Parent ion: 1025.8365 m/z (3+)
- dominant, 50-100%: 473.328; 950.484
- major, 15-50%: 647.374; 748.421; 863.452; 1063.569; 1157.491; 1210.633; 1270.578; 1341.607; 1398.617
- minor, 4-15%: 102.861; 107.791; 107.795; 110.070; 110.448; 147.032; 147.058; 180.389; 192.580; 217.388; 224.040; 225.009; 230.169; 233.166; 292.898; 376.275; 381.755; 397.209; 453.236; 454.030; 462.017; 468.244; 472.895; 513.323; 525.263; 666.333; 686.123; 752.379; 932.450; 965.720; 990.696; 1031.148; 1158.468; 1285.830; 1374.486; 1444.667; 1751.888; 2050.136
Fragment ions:
110.070: Imm-H
230.169: tag ion
376.275: y1
397.209: internal GPLE
453.236: b4
468.244: internal PLEQ
473.328: y2
647.374: y3
748.421: y4
752.379: b7
863.452: y5
950.484: y6
1063.569: y7
1157.491: b10
1210.633: y8
1270.578: b11
1341.607: b12
1398.617: b13
Call: AIHMALDC(pam)C(pam)GIAGPLEQFISDTC(pam)PK(tmt)
Assignment confidence: secure
Modified residues: propionamide on C8, propionamide on C9, propionamide on C23 and a TMT 6/10/11-plex tag on K25 | Formula: C130[13C]4H216N33[15N]O40S4 | Precursor error: -0.8 ppm | Cleavages seen: 14 of 24 | Protein match: CD9 antigen (Cd9, P40240) | Location: 143-167 | Neutral mass: 3074.488 Da

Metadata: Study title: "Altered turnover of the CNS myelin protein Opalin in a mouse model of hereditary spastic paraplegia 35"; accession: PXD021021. Derived from Mus musculus. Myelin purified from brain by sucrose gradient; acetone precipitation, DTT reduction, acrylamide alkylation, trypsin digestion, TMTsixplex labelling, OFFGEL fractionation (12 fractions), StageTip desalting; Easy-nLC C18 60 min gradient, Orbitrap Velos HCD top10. Protease: trypsin. The mass spectrometer used for acquisition was LTQ Orbitrap Velos. Charge deconvolution was applied to those fragments whose charge was readable.